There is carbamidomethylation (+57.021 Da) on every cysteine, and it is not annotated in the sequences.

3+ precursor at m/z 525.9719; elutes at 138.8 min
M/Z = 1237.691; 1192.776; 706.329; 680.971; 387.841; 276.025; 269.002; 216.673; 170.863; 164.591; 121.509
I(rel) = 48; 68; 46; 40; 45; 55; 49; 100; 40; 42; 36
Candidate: KIPELYVDLSSIAK
ID confidence: 0.60
Fragment assignments: 1237.691 y11

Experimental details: Organisms in this study: Candida albicans and Proteus mirabilis HI4320. Conditions of this sample: strain: HI4320; medium: KBM cell culture medium; treatment: none (unconditioned medium); time: 5 h. Digest: trypsin. Tandem mass spectra were obtained on Q Exactive HF.